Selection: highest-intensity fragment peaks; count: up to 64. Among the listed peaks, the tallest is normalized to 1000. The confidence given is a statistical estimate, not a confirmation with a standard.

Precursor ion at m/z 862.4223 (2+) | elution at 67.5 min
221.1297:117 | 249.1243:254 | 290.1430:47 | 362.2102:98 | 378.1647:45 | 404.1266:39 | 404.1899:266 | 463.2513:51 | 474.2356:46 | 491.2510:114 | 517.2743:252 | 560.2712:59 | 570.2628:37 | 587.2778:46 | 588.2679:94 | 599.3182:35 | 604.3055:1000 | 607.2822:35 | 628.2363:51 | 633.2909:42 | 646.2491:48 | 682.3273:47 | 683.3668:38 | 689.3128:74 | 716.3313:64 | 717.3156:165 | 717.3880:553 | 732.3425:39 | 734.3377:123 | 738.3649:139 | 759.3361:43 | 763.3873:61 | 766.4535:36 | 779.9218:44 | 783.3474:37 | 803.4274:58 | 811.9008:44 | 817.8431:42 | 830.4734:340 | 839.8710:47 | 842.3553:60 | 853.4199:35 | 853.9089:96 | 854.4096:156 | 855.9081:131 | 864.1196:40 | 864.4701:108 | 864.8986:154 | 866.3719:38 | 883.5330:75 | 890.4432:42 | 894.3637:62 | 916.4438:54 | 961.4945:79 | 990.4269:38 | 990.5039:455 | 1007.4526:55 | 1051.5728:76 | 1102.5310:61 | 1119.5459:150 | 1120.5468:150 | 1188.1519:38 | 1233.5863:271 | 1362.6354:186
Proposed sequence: TFIENEC(cam)LLSLNDR - confident, 99%
Mods: carbamidomethylation on C7
Monoisotopic mass: 1722.8247 Da
Precursor mass error: +3.1 ppm
Backbone bonds with an ion: 12 of 13
Measured neutral mass: 1722.830 Da
Residues whose order the peaks leave open: D13-R14
Explained peaks:
221.1297	a2
249.1243	b2
290.1430	y2
362.2102	b3
404.1266	int NEC(cam)
404.1899	y3
474.2356	int C(cam)LLS
491.2510	b4
517.2743	y4
560.2712	y9++
587.2778	b5-H2O
588.2679	b5-NH3
604.3055	y5
716.3313	b6-H2O
717.3156	b6-NH3
717.3880	y6
734.3377	b6
738.3649	y12++
811.9008	y13++
830.4734	y7
853.4199	prec-H2O++
853.9089	prec-NH3++
854.4096	prec-NH3++ isotope
866.3719	a7
894.3637	b7
990.4269	b8-NH3
990.5039	y8
1007.4526	b8
1102.5310	b9-H2O
1119.5459	y9
1120.5468	b9
1233.5863	y10
1362.6354	y11

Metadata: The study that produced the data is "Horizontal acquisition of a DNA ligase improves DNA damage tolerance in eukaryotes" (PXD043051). This one is from Adineta vaga. Conditions of this sample: material: whole animal soluble protein extract. Peptides were produced with trypsin as the protease. Spectra from timsTOF Pro.